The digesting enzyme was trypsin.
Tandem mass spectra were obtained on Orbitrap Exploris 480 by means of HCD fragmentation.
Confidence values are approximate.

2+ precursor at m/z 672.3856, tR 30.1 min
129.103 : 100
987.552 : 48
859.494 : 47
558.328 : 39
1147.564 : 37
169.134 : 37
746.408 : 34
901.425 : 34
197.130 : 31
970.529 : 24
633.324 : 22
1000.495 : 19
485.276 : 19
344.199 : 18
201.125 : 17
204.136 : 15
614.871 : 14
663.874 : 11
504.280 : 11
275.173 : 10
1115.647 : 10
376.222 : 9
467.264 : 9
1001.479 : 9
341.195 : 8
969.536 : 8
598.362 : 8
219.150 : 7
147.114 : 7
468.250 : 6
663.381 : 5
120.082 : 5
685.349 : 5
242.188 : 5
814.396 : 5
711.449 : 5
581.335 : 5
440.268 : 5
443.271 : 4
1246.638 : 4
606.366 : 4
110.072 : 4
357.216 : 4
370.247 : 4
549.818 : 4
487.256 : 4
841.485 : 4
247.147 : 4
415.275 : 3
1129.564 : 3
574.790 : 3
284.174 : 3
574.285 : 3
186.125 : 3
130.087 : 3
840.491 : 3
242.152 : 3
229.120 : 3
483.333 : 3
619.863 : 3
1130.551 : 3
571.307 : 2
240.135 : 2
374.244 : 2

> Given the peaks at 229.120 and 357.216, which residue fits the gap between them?
With a residue mass of 128.095, lysine (K) matches the gap of 128.096.

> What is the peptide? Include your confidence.
DLKQLLEQTAGK
How sure: 99%

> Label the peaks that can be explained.
129.10 y1-H2O, 130.09 y1-NH3, 147.11 y1, 186.13 y2-H2O, 201.13 a2, 204.14 y2, 229.12 b2, 242.15 QL internal, 242.19 LK internal, 275.17 y3, 357.22 b3, 370.25 LKQ internal, 376.22 y4, 467.26 b4-H2O, 468.25 b4-NH3, 483.33 LKQL internal, 485.28 b4, 487.26 y5-NH3, 504.28 y5, 549.82 y10-NH3 2+, 558.33 y10 2+, 581.34 b5-NH3, 598.36 b5, 614.87 y11 2+, 633.32 y6, 663.38 p-H2O 2+, 663.87 p-NH3 2+, 711.45 b6, 746.41 y7, 840.49 b7, 841.49 y8-H2O, 859.49 y8, 969.54 y9-H2O, 970.53 y9-NH3, 987.55 y9, 1115.65 y10